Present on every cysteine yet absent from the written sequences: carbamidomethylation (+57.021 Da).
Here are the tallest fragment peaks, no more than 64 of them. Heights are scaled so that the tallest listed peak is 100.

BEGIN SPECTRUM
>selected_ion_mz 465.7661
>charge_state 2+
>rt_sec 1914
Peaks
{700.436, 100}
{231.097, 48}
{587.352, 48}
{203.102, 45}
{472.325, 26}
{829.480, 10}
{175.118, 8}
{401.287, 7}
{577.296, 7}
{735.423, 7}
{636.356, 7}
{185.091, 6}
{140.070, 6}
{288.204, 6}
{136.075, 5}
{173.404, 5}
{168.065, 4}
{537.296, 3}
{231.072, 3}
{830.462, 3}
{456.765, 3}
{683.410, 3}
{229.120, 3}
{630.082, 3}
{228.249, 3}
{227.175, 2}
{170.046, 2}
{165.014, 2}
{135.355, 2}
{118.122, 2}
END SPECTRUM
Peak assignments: y1 (175.118), a2 (203.102), internal IL (227.175), internal LN[+0.9840] (229.120), b2 (231.097), y2 (288.204), y3 (401.287), parent-H2O^2 (456.765), y4 (472.325), y5 (587.352), y6-NH3 (683.410), y6 (700.436), y7 (829.480)
Proposed sequence: TELN[+0.9840]AILR
P(correct): 99%
Other possibilities: -
Theoretical neutral mass: 929.5182 Da
Explained intensity: 81%
Source protein: 2,3,4,5-tetrahydropyridine-2,6-dicarboxylate N-succinyltransferase (dapD, A0A0D8FWR3)
Location: 261-268
Organism: Ferrimicrobium acidiphilum
Measured neutral mass: 929.518 Da
Residues the ladder does not order: none

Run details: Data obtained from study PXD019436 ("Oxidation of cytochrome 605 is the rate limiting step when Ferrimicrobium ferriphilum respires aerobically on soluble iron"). Derived from Ferrimicrobium acidiphilum DSM 19497. Recorded for this sample: strain: DSM 19497; material: cells. Digestion protease: trypsin. Instrument: Orbitrap Fusion, HCD.